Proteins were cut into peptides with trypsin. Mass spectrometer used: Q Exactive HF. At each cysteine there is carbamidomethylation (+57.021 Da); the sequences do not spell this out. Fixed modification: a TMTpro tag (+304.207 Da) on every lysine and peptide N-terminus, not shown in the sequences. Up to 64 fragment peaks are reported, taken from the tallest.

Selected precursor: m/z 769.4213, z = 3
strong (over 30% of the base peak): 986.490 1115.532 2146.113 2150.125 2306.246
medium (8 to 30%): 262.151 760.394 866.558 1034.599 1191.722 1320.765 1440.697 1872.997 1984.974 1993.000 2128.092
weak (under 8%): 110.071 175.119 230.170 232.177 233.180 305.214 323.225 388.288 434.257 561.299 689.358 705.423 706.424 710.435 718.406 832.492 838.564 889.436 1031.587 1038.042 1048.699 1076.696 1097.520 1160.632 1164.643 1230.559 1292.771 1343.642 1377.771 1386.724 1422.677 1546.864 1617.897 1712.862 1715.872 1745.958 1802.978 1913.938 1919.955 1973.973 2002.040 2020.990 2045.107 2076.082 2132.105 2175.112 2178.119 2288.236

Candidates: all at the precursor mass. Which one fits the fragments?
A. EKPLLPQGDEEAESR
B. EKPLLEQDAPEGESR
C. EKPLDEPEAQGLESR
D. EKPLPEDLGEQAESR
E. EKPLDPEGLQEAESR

Best fit: C

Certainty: 99%
Assigned peaks: 175.119 y1 +R, 262.151 y2 +S, 561.299 y5 +GLE, 689.358 y6 +Q, 760.394 y7 +A, 889.436 y8 +E, 986.490 y9 +P, 1115.532 y10 +E, 1230.559 y11 +D, 1343.642 y12 +L, 1440.697 y13 +P, 1872.997 y14 +K, 434.257 b1 +E, 866.558 b2 +K, 1076.696 b4 +PL, 1191.722 b5 +D, 1320.765 b6 +E, 1546.864 b8 +PE, 1617.897 b9 +A, 1745.958 b10 +Q, 1802.978 b11 +G, 2045.107 b13 +LE, 1097.520 y10-H2O, 1422.677 y13-H2O, 838.564 a2, 1048.699 a4, 1292.771 a6, 2306.246 parent, 305.214 cleaved tag